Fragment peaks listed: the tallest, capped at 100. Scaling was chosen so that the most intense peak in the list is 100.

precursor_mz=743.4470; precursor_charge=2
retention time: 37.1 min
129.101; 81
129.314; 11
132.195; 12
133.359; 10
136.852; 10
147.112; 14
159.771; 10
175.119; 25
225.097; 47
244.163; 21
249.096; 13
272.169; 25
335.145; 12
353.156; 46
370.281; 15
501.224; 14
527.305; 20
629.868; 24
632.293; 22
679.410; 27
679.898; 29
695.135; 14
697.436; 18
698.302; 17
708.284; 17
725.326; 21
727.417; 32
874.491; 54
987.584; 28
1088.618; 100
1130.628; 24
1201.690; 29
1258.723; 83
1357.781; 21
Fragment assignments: {"y_1": 147.112, "y_4": 527.305, "y_6": 727.417, "y_7": 874.491, "y_8": 987.584, "y_9": 1088.618, "y_10": 1201.690, "y_11": 1258.723, "y_11++": 629.868, "y_12": 1357.781, "y_12++": 679.410, "y_1-H2O": 129.101, "int SH": 225.097}
Peptide: KVGITLFTVSHRK 99%
Chemical formula: C68H116N20O17
Intensity explained: 59%
Cleavages seen: 9 of 12
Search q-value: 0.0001
Source protein: ATP-binding cassette sub-family D member 3 (ABCD3, P28288)
Observed mass: 1484.879 Da

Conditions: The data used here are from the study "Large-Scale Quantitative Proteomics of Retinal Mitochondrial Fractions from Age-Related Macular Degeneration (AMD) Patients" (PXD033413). Source organism: Homo sapiens. Sample details: material: retinal pigment epithelium, organelle-enriched fraction; clinical group: early AMD (Minnesota Grading System stage 2). Digestion of the proteins employed trypsin. The instrument in this experiment was Orbitrap Fusion Lumos.